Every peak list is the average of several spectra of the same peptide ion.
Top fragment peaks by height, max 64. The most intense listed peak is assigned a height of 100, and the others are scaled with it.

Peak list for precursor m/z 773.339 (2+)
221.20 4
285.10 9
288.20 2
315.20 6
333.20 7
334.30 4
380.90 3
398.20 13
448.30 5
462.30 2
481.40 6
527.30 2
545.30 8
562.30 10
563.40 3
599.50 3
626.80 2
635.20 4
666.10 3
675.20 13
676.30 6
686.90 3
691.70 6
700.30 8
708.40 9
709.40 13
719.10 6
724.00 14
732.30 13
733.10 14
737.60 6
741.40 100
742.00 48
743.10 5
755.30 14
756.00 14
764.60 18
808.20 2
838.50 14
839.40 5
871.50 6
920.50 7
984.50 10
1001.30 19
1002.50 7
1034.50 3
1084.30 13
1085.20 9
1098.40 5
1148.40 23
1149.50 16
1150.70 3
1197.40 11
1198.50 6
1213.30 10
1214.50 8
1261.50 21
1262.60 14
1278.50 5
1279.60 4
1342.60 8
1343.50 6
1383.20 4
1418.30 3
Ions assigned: 333.20 is y3 | 448.30 is y4 | 562.30 is y5 | 675.20 is y6 | 838.50 is y7 | 1001.30 is y8 | 1148.40 is y9 | 1261.50 is y10 | 285.10 is b2 | 398.20 is b3 | 708.40 is b5 | 871.50 is b6 | 984.50 is b7 | 1098.40 is b8 | 1213.30 is b9 | 1342.60 is b10 | 315.20 is y3-H2O | 527.30 is b4-H2O | 700.30 is b11²⁺ or y11²⁺ | 764.60 is precursor-H2O²⁺ | 563.40 is y5 isotope | 676.30 is y6 isotope | 839.40 is y7 isotope | 1149.50 is y9 isotope | 1214.50 is b9 isotope | 1262.60 is y10 isotope | 1343.50 is b10 isotope
Best match: M[Oxidation]HLM[Oxidation]YYLNDEGK
Match probability: 99%
Monoisotopic mass: 1544.6640 Da
Intensity explained: 42%
From protein: H/ACA ribonucleoprotein complex subunit nop10 (nop10, Q9P7M5)
Location: 1-12

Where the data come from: The sample material stems from Schizosaccharomyces pombe. Frag. method: CID. Fragment m/z values are accurate only to about 0.5.